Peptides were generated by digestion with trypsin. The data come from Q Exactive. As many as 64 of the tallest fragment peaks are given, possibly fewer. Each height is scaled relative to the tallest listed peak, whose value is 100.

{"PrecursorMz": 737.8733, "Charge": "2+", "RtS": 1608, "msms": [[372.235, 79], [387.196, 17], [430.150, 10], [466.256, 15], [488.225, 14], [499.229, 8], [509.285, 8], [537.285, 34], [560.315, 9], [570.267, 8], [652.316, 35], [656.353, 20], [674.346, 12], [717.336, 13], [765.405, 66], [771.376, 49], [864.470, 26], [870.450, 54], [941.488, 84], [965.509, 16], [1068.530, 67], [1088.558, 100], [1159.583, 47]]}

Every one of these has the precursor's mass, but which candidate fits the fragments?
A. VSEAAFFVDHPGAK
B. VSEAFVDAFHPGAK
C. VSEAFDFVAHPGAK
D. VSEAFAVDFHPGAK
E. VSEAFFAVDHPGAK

D
Series b and y, matched ions: 4 for A, 5 for B, 4 for C, 7 for D and 4 for E.

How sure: 0.99
Assigned peaks:
| m/z | ion |
|---|---|
| 499.229 | internal VDFH |
| 509.285 | y5+ |
| 656.353 | y6+ |
| 771.376 | y7+ |
| 870.450 | y8+ |
| 941.488 | y9+ |
| 1088.558 | y10+ |
| 1159.583 | y11+ |